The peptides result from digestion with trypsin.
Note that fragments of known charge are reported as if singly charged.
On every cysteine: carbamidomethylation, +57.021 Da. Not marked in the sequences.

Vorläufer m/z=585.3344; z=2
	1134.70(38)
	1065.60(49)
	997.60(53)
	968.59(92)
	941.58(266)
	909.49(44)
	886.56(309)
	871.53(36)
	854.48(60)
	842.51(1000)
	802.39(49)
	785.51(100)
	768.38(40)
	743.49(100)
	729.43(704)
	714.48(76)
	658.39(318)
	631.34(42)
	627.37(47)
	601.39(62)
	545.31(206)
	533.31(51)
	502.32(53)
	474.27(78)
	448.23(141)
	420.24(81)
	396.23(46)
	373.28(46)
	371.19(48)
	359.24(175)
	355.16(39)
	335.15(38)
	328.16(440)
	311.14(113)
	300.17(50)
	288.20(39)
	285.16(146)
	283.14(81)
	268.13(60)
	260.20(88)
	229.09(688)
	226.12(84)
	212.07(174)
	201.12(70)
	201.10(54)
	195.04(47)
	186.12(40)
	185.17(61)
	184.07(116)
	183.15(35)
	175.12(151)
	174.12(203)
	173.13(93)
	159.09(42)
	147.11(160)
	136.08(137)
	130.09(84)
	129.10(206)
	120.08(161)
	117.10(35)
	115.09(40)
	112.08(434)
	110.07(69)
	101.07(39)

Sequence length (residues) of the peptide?
Number of residues: 11.

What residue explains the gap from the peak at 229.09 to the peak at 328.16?
Taking the difference yields 99.07, in agreement with valine (V), residue mass 99.07.

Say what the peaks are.
175.12: y1 +R; 359.24: y3 +IA; 474.27: y4 +D; 545.31: y5 +A; 658.39: y6 +L; 729.43: y7 +A; 842.51: y8 +L; 941.58: y9 +V; 229.09: b2 +NN; 328.16: b3 +V; 212.07: b2-NH3; 311.14: b3-NH3; 201.10: a2; 300.17: a3; 371.19: internal ALAD

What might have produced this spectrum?
NNVLALADIAR (0.99)

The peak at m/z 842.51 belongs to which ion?
The signal at m/z 842.51 is annotated y8: the last 8 residues (LALADIAR), charge 1+.

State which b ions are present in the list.
b2 and b3.